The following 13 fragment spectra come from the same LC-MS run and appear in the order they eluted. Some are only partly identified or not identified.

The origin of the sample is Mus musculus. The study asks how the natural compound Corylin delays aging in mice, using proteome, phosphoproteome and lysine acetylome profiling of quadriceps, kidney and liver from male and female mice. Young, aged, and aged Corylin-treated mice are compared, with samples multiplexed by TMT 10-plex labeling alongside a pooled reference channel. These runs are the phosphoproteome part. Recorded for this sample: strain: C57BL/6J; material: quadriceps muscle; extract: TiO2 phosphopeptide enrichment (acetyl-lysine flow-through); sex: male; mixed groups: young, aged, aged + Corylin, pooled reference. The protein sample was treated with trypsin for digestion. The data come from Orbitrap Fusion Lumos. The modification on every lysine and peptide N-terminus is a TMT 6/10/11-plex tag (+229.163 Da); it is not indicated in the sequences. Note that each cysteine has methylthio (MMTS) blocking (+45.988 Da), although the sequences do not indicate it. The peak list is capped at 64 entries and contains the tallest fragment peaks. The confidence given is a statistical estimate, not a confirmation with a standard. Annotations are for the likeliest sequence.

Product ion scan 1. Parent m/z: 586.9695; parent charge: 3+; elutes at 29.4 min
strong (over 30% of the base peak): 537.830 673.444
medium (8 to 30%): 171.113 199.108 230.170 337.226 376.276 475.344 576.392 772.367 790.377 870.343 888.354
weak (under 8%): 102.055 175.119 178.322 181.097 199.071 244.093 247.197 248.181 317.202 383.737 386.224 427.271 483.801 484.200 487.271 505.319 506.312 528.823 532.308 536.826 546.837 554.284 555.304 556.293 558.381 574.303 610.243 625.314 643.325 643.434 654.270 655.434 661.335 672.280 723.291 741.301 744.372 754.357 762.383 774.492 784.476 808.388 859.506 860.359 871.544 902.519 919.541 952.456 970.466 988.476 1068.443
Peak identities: 376.276 = y1 +K, 475.344 = y2 +V, 576.392 = y3 +T, 673.444 = y4 +P, 337.226 = y4^2+, 774.492 = y5 +T, 871.544 = y6 +P, 317.202 = b1 +S, 484.200 = b2 +S[Phospho], 672.280 = b4 +TS, 888.354 = b6 +SE, 558.381 = y3-18, 655.434 = y4-18, 427.271 = y6-18^2+, 386.224 = b2-98, 487.271 = b3-98, 574.303 = b4-98, 654.270 = b4-18, 661.335 = b5-98, 741.301 = b5-18, 790.377 = b6-98, 870.343 = b6-18, 988.476 = b8-98, 1068.443 = b8-18, 860.359 = a6, 171.113 = int PT-28, 181.097 = int PT-18, 199.108 = int PT, 102.055 = immonium E, 230.170 = whole tag
Likeliest peptide: SS[Phospho]TSSEPTPTVK (probable)

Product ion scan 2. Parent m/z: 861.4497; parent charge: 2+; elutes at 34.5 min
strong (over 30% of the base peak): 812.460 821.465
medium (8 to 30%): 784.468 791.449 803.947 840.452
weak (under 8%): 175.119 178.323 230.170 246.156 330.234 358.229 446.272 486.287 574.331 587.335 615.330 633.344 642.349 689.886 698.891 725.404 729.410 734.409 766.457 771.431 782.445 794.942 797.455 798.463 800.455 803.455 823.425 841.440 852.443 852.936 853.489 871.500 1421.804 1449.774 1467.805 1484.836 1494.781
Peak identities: 175.119 = y1 +R, 246.156 = y2 +A, 446.272 = y4 +SL, 574.331 = y5 +Q, 784.468 = y7 +PL, 358.229 = b1 +Q, 486.287 = b2 +Q, 615.330 = b3 +E, 771.431 = b4 +R, 766.457 = y7-18, 853.489 = y8-98, 840.452 = b5-98, 633.344 = b9-98^2+, 689.886 = b10-98^2+, 725.404 = b11-98^2+, 330.234 = a1, 587.335 = a3, 812.460 = precursor-98^2+, 852.443 = precursor-18^2+, 852.936 = precursor-17^2+, 230.170 = whole tag
Likeliest peptide: QQERS[Phospho]PLQSLAR (confident)

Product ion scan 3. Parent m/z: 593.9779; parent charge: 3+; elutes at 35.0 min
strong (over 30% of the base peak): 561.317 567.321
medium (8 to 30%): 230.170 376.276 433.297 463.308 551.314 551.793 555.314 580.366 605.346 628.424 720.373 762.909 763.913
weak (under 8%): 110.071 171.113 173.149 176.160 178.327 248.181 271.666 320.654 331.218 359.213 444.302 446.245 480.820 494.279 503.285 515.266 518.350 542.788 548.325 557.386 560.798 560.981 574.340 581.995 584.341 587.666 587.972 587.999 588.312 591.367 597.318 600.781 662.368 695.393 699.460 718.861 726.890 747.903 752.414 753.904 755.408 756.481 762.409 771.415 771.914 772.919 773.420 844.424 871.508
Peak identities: 376.276 = y1 +K, 433.297 = y2 +G, 580.366 = y3 +F, 695.393 = y4 +D, 584.341 = y6^2+ +KD, 359.213 = b1 +E, 446.245 = b2 +S, 600.781 = b6^2+, 662.368 = y8-98^2+, 515.266 = b3-98, 494.279 = b5-98^2+, 551.793 = b6-98^2+, 331.218 = a1, 561.317 = precursor-98^3+, 587.972 = precursor-18^3+, 230.170 = whole tag
Likeliest peptide: ESS[Phospho]KDDFGK (probable)

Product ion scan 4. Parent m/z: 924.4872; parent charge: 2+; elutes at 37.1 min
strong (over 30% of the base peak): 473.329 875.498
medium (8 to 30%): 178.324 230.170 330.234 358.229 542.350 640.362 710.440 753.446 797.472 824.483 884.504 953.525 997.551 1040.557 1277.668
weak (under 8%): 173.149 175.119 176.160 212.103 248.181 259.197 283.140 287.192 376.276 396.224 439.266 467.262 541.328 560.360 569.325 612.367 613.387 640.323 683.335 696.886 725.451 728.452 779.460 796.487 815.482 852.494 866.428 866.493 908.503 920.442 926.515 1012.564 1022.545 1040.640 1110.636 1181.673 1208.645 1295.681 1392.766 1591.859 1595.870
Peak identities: 376.276 = y1 +K, 473.329 = y2 +P, 640.323 = y3 +S[Phospho], 287.192 = b1 +G, 358.229 = b2 +A, 569.325 = b4 +PN, 640.362 = b5 +A, 753.446 = b6 +L, 824.483 = b7 +A, 953.525 = b8 +E, 1040.557 = b9 +S, 1208.645 = b11 +PA, 542.350 = y3-98, 613.387 = y4-98, 710.440 = y5-98, 797.472 = y6-98, 926.515 = y7-98, 997.551 = y8-98, 1110.636 = y9-98, 1181.673 = y10-98, 1392.766 = y12-98, 696.886 = y12-98^2+, 1022.545 = b9-18, 1277.668 = b12-98, 259.197 = a1, 330.234 = a2, 541.328 = a4, 612.367 = a5, 725.451 = a6, 796.487 = a7, 1012.564 = a9, 875.498 = precursor-98^2+, 212.103 = int PN, 283.140 = int APN, 396.224 = int PNAL, 467.262 = int PNALA, 230.170 = whole tag
Likeliest peptide: GAPNALAESPAS[Phospho]PK (confident)

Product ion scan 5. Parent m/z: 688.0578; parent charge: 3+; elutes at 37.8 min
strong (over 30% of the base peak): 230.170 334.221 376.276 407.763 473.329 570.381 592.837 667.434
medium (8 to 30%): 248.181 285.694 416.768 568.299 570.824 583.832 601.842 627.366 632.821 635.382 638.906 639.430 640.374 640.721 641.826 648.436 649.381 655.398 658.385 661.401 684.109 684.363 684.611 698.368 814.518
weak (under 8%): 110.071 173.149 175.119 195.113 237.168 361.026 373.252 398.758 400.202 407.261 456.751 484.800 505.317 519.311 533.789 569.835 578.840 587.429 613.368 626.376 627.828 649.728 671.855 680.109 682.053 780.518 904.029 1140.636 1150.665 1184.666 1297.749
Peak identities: 376.276 = y1 +K, 473.329 = y2 +P, 237.168 = y2^2+, 570.381 = y3 +P, 285.694 = y3^2+, 667.434 = y4 +P, 334.221 = y4^2+, 780.518 = y5 +L, 1150.665 = y9, 587.429 = b1 +K, 373.252 = b3^2+ +GT, 456.751 = b4^2+ +S[Phospho], 533.789 = b6^2+ +PG, 641.826 = b8^2+ +SE, 698.368 = b9^2+ +L, 814.518 = b4-98, 407.763 = b4-98^2+, 484.800 = b6-98^2+, 568.299 = b7-18^2+, 1184.666 = b8-98, 592.837 = b8-98^2+, 632.821 = b8-18^2+, 1297.749 = b9-98, 649.381 = b9-98^2+, 655.398 = precursor-98^3+, 682.053 = precursor-18^3+, 195.113 = int PP, 230.170 = whole tag
Likeliest peptide: KGTS[Phospho]PGSELPPPK (confident)

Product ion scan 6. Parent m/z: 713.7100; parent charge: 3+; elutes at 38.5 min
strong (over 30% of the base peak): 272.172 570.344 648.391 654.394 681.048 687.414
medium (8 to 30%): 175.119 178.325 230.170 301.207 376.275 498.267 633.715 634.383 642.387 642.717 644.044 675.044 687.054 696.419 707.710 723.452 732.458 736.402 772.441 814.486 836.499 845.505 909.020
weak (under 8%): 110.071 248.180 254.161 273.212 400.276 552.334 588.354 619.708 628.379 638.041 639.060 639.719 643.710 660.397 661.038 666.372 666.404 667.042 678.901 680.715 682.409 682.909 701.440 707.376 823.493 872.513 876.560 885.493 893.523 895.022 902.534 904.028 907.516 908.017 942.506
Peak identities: 175.119 = y1 +R, 272.172 = y2 +P, 498.267 = y4 +PE, 736.402 = y10^2+, 301.207 = b1 +A, 400.276 = b2 +V, 254.161 = y2-18, 687.414 = y10-98^2+, 570.344 = b4-98, 772.441 = b10-98^2+, 885.493 = b12-98^2+, 273.212 = a1, 681.048 = precursor-98^3+, 707.710 = precursor-18^3+, 230.170 = whole tag
Likeliest peptide: AVTS[Phospho]PPRVKS[Phospho]PEPR (probable)

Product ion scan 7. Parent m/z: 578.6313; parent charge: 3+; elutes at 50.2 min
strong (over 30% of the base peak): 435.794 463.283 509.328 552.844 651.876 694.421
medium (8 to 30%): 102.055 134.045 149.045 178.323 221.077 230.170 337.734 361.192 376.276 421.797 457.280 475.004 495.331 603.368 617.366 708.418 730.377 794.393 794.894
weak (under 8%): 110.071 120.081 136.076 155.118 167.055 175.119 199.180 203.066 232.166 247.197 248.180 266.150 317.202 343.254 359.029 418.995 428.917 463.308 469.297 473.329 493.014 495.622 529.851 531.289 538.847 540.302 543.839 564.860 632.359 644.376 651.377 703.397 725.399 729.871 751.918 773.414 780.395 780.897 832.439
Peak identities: 134.045 = y1 +D, 221.077 = y2 +S, 317.202 = b1 +S, 337.734 = b2^2+ +K, 435.794 = b4^2+ +PV, 509.328 = b5^2+ +F, 552.844 = b6^2+ +S, 617.366 = b7^2+ +E, 203.066 = y2-18, 543.839 = b6-18^2+, 651.876 = b8-98^2+, 708.418 = b9-98^2+, 102.055 = immonium E, 120.081 = immonium F, 230.170 = whole tag
Likeliest peptide: SKPVFSES[Phospho]LSD (probable)

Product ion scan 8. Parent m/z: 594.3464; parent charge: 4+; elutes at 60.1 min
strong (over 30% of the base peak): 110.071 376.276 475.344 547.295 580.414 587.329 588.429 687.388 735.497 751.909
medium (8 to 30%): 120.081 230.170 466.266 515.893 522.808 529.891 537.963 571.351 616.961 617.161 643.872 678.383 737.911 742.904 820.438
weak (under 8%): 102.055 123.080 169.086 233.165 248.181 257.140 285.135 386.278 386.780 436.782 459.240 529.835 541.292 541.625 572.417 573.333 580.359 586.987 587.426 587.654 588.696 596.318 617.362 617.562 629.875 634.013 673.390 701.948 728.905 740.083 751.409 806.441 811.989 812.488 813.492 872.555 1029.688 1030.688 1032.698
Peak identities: 376.276 = y1 +K, 475.344 = y2 +V, 588.429 = y3 +L, 735.497 = y4 +F, 872.555 = y5 +H, 436.782 = y5^2+, 459.240 = b2 +ND, 466.266 = b4^2+ +KD, 522.808 = b5^2+ +I, 587.329 = b6^2+ +E, 643.872 = b7^2+ +L, 687.388 = b8^2+ +S, 751.909 = b9^2+ +E, 820.438 = b10^2+ +H, 547.295 = b10^3+, 596.318 = b11^3+ +F, 634.013 = b12^3+ +L, 678.383 = b8-18^2+, 742.904 = b9-18^2+, 257.140 = int HF-28, 285.135 = int HF, 102.055 = immonium E, 110.071 = immonium H, 120.081 = immonium F, 230.170 = whole tag
Likeliest peptide: NDKDIELSEHFLVK (confident)

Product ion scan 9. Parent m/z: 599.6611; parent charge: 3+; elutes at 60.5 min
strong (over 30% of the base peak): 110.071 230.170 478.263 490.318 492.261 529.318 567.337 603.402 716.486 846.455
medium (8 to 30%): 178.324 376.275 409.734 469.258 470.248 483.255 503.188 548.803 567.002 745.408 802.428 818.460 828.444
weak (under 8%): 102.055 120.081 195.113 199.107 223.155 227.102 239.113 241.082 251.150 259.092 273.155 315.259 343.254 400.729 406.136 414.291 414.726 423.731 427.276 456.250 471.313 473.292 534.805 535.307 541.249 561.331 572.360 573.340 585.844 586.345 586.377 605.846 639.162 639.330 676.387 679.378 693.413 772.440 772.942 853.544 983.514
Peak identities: 376.275 = y1 +K, 490.318 = y2 +N, 603.402 = y3 +I, 716.486 = y4 +L, 853.544 = y5 +H, 427.276 = y5^2+, 343.254 = b1 +I, 414.291 = b2 +A, 529.318 = b3 +D, 676.387 = b4 +F, 541.249 = b7^2+ +S[Phospho]TH, 473.292 = y2-17, 586.377 = y3-17, 585.844 = y8-98^2+, 745.408 = b5-98, 846.455 = b6-98, 983.514 = b7-98, 492.261 = b7-98^2+, 548.803 = b8-98^2+, 315.259 = a1, 567.002 = precursor-98^3+, 223.155 = int HL-28, 239.113 = int TH, 251.150 = int HL, 110.071 = immonium H, 120.081 = immonium F, 230.170 = whole tag, 586.345 = y8-98^2+ isotope
Likeliest peptide: IADFS[Phospho]THLINK (probable)

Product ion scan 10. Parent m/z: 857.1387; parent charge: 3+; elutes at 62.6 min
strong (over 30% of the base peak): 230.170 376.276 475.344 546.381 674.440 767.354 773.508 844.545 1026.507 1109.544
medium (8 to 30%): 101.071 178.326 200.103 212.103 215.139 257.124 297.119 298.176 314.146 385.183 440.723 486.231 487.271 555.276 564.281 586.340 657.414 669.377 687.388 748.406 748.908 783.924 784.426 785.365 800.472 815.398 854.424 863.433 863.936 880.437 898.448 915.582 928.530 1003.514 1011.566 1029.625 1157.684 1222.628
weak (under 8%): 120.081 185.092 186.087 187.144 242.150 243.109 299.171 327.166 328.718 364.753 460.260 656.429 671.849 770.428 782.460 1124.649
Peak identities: 376.276 = y1 +K, 475.344 = y2 +V, 546.381 = y3 +A, 674.440 = y4 +Q, 773.508 = y5 +V, 844.545 = y6 +A, 915.582 = y7 +A, 1029.625 = y8 +N, 1157.684 = y9 +Q, 785.365 = b5, 898.448 = b6 +L, 1026.507 = b7 +Q, 656.429 = y4-18, 657.414 = y4-17, 487.271 = b3-98, 586.340 = b4-98, 687.388 = b5-98, 767.354 = b5-18, 800.472 = b6-98, 880.437 = b6-18, 928.530 = b7-98, 1109.544 = b8-18, 1222.628 = b9-18, 186.087 = int NA, 187.144 = int TL-28, 200.103 = int AQ, 215.139 = int TL, 242.150 = int LQ, 243.109 = int QN, 257.124 = int NAA, 299.171 = int AVQ, 314.146 = int AQN, 385.183 = int AQNA, 101.071 = immonium Q, 230.170 = whole tag
Likeliest peptide: TSS[Phospho]VTLQTITAQNAAVQAVK (possible); or TS[Phospho]SVTLQTITAQNAAVQAVK (possible); or T[Phospho]SSVTLQTITAQNAAVQAVK (unlikely)
The site of the modification is ambiguous.

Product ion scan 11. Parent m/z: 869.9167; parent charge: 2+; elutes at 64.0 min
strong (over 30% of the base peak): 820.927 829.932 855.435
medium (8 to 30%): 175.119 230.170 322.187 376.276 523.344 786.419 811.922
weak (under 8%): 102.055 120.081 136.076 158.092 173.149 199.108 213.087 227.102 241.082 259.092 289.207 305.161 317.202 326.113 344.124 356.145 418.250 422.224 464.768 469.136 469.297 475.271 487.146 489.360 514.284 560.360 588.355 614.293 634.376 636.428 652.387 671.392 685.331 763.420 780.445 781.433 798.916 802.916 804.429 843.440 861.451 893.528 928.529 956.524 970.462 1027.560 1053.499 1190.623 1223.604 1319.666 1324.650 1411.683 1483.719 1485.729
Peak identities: 175.119 = y1 +R, 322.187 = y2 +F, 614.293 = y4 +YE, 685.331 = y5 +A, 855.435 = y7 +GI, 970.462 = y8 +D, 317.202 = b1 +S, 418.250 = b2 +T, 475.271 = b3 +G, 588.355 = b4 +L, 158.092 = y1-17, 305.161 = y2-17, 1053.499 = y9-98, 1223.604 = y11-98, 1324.650 = y12-98, 671.392 = b5-98, 786.419 = b6-98, 843.440 = b7-98, 956.524 = b8-98, 1027.560 = b9-98, 1190.623 = b10-98, 1319.666 = b11-98, 289.207 = a1, 560.360 = a4, 820.927 = precursor-98^2+, 102.055 = immonium E, 120.081 = immonium F, 136.076 = immonium Y, 230.170 = whole tag
Likeliest peptide: STGLT[Phospho]DGIAYEFR (confident)

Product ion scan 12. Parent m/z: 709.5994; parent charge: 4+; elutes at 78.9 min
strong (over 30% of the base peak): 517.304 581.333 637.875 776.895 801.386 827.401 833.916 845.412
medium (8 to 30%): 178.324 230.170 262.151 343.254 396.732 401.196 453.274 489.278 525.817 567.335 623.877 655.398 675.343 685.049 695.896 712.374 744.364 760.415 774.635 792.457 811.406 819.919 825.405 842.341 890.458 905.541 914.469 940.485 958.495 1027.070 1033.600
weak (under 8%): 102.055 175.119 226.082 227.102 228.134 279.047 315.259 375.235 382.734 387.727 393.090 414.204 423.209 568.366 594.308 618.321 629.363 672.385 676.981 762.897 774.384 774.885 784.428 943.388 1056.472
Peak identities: 175.119 = y1 +R, 262.151 = y2 +S, 375.235 = y3 +L, 489.278 = y4 +N, 618.321 = y5 +E, 675.343 = y6 +G, 842.341 = y7 +S[Phospho], 943.388 = y8 +T, 1056.472 = y9 +L, 343.254 = b1 +I, 568.366 = b3 +PQ, 655.398 = b4 +S, 792.457 = b5 +H, 396.732 = b5^2+, 905.541 = b6 +I, 453.274 = b6^2+, 1033.600 = b7 +Q, 517.304 = b7^2+, 581.333 = b8^2+ +Q, 637.875 = b9^2+ +I, 712.374 = b10^2+ +C, 776.895 = b11^2+ +E, 833.916 = b12^2+ +N, 890.458 = b13^2+ +I, 744.364 = y7-98, 845.412 = y8-98, 423.209 = y8-98^2+, 958.495 = y9-98, 387.727 = b5-18^2+, 629.363 = b9-17^2+, 825.405 = b12-17^2+, 315.259 = a1, 228.134 = int NI, 279.047 = int CE, 393.090 = int CEN, 102.055 = immonium E, 230.170 = whole tag
Likeliest peptide: IPQSHIQQICENILTS[Phospho]GENLSR (confident)

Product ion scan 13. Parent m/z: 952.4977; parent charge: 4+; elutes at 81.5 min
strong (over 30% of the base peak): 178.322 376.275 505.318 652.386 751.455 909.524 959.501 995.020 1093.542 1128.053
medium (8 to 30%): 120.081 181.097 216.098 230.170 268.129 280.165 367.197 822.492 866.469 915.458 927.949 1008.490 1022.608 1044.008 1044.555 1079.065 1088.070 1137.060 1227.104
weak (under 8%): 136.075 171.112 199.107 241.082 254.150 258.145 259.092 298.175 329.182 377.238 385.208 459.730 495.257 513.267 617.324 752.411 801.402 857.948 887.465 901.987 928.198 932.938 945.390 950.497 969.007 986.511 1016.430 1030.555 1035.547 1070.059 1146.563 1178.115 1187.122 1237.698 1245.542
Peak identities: 376.275 = y1 +K, 505.318 = y2 +E, 652.386 = y3 +F, 751.455 = y4 +V, 822.492 = y5 +A, 909.524 = y6 +S, 1022.608 = y7 +L, 1237.698 = y9 +SQ, 377.238 = b1 +F, 945.390 = b6, 1016.430 = b7 +A, 801.402 = b10^2+ +LDK, 857.948 = b11^2+ +L, 915.458 = b12^2+ +D, 1008.490 = b14^2+ +AD, 1044.008 = b15^2+ +A, 1093.542 = b16^2+ +V, 1137.060 = b17^2+ +S, 617.324 = b4-98, 1146.563 = b9-98, 752.411 = b10-98^2+, 866.469 = b12-98^2+, 901.987 = b13-98^2+, 959.501 = b14-98^2+, 995.020 = b15-98^2+, 1044.555 = b16-98^2+, 1088.070 = b17-98^2+, 1128.053 = b17-18^2+, 1187.122 = b19-98^2+, 1227.104 = b19-18^2+, 171.112 = int AV, 181.097 = int PT-18, 199.107 = int PT, 216.098 = int SQ, 258.145 = int AVS, 280.165 = int PTV-18, 298.175 = int PTV, 329.182 = int SQL, 385.208 = int VSPT, 513.267 = int PTVSQ, 120.081 = immonium F, 230.170 = whole tag
Likeliest peptide: FNGS[Phospho]TEALDKLDADAVSPTVSQLSAVFEK (likely); or FNGST[Phospho]EALDKLDADAVSPTVSQLSAVFEK (unlikely)
The site of the modification is ambiguous.